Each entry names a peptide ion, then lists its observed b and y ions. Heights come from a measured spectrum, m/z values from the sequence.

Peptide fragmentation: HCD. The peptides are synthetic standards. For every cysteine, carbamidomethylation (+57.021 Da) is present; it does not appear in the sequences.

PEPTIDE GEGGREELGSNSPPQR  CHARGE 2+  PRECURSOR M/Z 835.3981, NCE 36
175.119 38 y1
187.071 7 b2
244.093 2 b3
303.178 2 y2
400.230 12 y3
457.215 13 b5
497.283 63 y4
584.315 16 y5
586.258 6 b6
587.260 6 b12++
685.345 2 y12++
698.358 7 y6
713.855 2 y13++
715.301 23 b7
742.366 100 y14++
785.390 12 y7
828.385 10 b8
842.411 50 y8
885.406 6 b9
955.496 44 y9
972.438 7 b10
1084.538 23 y10
1086.481 17 b11
1173.513 36 b12
1213.581 24 y11
1495.677 7 b15

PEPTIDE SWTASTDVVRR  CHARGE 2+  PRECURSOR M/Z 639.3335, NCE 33
175.119 100 y1
274.119 86 b2
331.220 4 y2
373.219 4 y6++
375.166 26 b3
416.735 11 y7++
430.288 4 y3
446.203 4 b4
452.254 14 y8++
502.778 43 y9++
529.357 51 y4
533.235 4 b5
595.817 22 y10++
644.384 7 y5
745.432 10 y6
749.310 4 b7
832.464 17 y7
903.501 17 y8
1004.548 32 y9
1103.548 24 b10

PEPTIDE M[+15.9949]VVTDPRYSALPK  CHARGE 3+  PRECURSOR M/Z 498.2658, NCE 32
147.113 4 y1
244.166 34 y2
247.111 15 b2
346.180 14 b3
357.250 1 y3
447.227 1 b4
466.272 100 y8++
562.254 3 b5
574.309 3 y10++
623.843 8 y11++
673.377 2 y12++
678.382 2 y6
931.536 1 y8
1136.541 1 b10

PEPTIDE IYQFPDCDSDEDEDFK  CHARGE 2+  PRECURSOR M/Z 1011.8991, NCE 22
147.113 1 y1
277.155 8 b2
294.181 7 y2
405.213 57 b3
409.208 2 y3
538.251 2 y4
552.282 28 b4
649.334 2 b5
653.278 2 y5
736.262 17 y12++
782.320 3 y6
809.796 26 y13++
873.825 34 y14++
897.347 2 y7
924.392 2 b7
955.357 11 y15++
984.379 4 y8
1039.419 2 b8
1099.406 4 y9
1259.437 4 y10
1374.464 5 y11
1471.517 100 y12
1485.547 1 b12
1614.590 1 b13
1618.585 30 y13
1729.617 5 b14
1746.644 2 y14

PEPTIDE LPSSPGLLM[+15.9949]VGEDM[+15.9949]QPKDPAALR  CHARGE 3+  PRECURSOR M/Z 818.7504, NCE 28
175.119 12 y1
211.144 21 b2
298.176 12 b3
385.208 41 b4
434.256 10 y8++
527.330 85 y5
539.282 6 b6
571.803 28 y10++
629.316 12 y11++
642.357 7 y6
652.366 10 b7
722.348 20 y13++
765.451 9 b8
771.883 19 y14++
845.400 26 y15++
867.505 19 y8
901.942 28 y16++
912.486 5 b9
958.484 8 y17++
964.461 33 b18++
986.995 15 y18++
1011.554 4 b10
1035.522 100 y19++
1079.038 18 y20++
1122.554 48 y21++
1142.599 5 y10
1171.080 5 y22++
1312.645 6 b13

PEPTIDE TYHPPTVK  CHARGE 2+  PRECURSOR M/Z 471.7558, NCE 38
147.113 58 y1
246.181 10 y2
265.118 3 b2
271.171 4 y5++
339.700 11 y6++
347.229 6 y3
402.177 27 b3
444.282 22 y4
541.334 100 y5
678.393 5 y6
697.330 5 b6

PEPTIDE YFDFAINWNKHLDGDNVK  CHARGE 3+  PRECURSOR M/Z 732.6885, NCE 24
147.113 17 y1
311.139 21 b2
360.224 6 y3
426.166 22 b3
513.272 5 y9++
532.273 7 y5
570.294 5 y10++
644.271 7 b5
647.299 8 y6
663.333 7 y11++
718.841 14 b11++
720.355 40 y12++
760.384 10 y7
775.383 7 b12++
776.897 44 y13++
812.416 45 y14++
885.950 35 y15++
897.442 9 y8
918.921 10 b15++
943.463 100 y16++
975.942 9 b16++
1016.997 22 y17++
1025.476 11 b17++

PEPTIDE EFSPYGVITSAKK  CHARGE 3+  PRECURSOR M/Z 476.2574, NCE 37
147.113 19 y1
217.142 2 y4++
267.666 5 y5++
275.208 32 y2
277.118 7 b2
324.208 5 y6++
346.245 21 y3
364.150 2 b3
373.742 1 y7++
402.253 2 y8++
433.277 49 y4
483.785 5 y9++
532.311 22 y10++
534.325 100 y5
575.827 2 y11++
647.409 69 y6
681.288 5 b6
746.477 15 y7
780.356 2 b7
803.499 85 y8
966.562 53 y9
1063.615 1 y10

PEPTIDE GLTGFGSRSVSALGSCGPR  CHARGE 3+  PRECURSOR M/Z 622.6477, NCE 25
171.113 25 b2
175.119 6 y1
272.160 12 b3
272.172 5 y2
288.632 4 y5++
317.142 4 y6++
373.684 8 y7++
476.250 7 b5
489.224 9 y4
560.791 7 b12++
576.256 16 y5
633.277 100 y6
689.360 4 b15++
695.846 52 y14++
746.361 29 y7
769.375 38 b16++
769.381 38 y15++
797.886 68 b17++
797.891 68 y16++
817.398 15 y8
848.415 78 y17++
863.437 4 b9
904.431 25 y9
962.505 9 b10
1120.575 17 b12

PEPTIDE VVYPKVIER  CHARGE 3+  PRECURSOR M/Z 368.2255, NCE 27
175.119 6 y1
199.144 10 b2
258.661 1 y4++
304.162 3 y2
322.708 12 y5++
371.235 100 y6++
417.246 15 y3
452.766 64 y7++
502.300 12 y8++
516.314 34 y4
587.355 1 b5
644.409 25 y5
686.424 1 b6
741.462 43 y6
904.525 1 y7